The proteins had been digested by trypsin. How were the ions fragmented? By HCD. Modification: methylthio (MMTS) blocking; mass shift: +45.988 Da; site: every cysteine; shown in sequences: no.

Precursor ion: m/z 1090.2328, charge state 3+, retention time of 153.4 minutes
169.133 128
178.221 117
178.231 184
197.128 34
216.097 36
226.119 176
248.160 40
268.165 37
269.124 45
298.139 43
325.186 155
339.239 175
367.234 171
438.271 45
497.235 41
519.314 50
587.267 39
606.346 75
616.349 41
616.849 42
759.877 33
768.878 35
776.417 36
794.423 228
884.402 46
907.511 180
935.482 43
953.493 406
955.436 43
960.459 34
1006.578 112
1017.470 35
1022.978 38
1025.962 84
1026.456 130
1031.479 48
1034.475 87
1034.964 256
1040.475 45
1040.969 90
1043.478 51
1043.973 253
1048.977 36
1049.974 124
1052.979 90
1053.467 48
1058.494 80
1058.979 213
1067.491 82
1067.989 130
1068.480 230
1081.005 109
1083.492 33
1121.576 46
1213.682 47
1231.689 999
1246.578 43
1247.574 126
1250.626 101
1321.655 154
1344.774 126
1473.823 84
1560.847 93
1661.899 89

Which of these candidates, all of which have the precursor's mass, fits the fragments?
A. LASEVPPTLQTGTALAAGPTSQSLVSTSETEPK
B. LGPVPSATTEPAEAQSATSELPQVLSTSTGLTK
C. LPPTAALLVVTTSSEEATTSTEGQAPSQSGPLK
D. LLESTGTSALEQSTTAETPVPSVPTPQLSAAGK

Choice B (LGPVPSATTEPAEAQSATSELPQVLSTSTGLTK). Tally of matched b and y ions: 0 for A, 18 for B, 0 for C and 0 for D.

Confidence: very high
Peak labels:
169.133	internal PV-CO
197.128	internal PV
216.097	internal QS
226.119	internal PQ
248.160	y2
268.165	b3
298.139	internal EPA
325.186	internal PQV
339.239	a4
367.234	b4
438.271	internal LPQV
497.235	internal PAEAQ
519.314	y5
587.267	internal PSATTE
606.346	y6
616.349	y12++
616.849	y12++ 13C
776.417	y8-H2O
794.423	y8
907.511	y9
935.482	b10-H2O
953.493	b10
1006.578	y10
1121.576	b12
1213.682	y12-H2O
1231.689	y12
1250.626	b13
1321.655	b14
1344.774	y13
1473.823	y14
1560.847	y15
1661.899	y16